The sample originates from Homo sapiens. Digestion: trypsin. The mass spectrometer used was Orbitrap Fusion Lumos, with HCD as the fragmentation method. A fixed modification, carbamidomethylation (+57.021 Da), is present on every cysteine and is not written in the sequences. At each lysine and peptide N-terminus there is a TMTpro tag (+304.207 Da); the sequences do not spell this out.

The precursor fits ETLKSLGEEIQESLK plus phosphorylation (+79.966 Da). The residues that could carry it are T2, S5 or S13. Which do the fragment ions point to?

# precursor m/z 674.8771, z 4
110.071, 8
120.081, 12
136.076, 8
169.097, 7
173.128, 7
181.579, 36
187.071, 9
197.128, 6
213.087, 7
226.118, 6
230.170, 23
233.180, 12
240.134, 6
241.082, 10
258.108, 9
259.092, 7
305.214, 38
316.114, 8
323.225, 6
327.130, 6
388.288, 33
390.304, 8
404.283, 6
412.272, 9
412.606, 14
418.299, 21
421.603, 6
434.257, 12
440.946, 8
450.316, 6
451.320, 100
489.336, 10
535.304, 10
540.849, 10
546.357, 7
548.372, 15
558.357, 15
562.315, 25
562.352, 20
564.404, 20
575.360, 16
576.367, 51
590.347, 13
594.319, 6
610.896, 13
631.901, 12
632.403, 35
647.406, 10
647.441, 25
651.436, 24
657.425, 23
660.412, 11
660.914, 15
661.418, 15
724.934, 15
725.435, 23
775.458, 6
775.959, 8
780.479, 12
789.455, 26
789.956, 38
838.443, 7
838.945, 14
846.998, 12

The modified residue is S5: ETLKS(ph)LGEEIQESLK. A fit to b2 at 535.304 and b4 2+ at 540.849 is obtained with S5 and not with T2. Placement on S5 fits y3 at 651.436, y4 at 780.479 and b9 2+ at 838.443; placement on S13 does not.

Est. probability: 0.99
Explained peaks: 451.320 y1 | 564.404 y2 | 651.436 y3 | 780.479 y4 | 434.257 b1 | 535.304 b2 | 540.849 b4 2+ | 838.443 b9 2+ | 575.360 b5-H3PO4 2+ | 631.901 b6-H3PO4 2+ | 660.412 b7-H3PO4 2+ | 724.934 b8-H3PO4 2+ | 789.455 b9-H3PO4 2+ | 316.114 int. GEE | 647.441 int. TLK | 305.214 intact tag | 660.914 b7-H3PO4 2+ 13C | 661.418 b7-H3PO4 2+ 13C2 | 725.435 b8-H3PO4 2+ 13C | 789.956 b9-H3PO4 2+ 13C | 838.945 b9 2+ 13C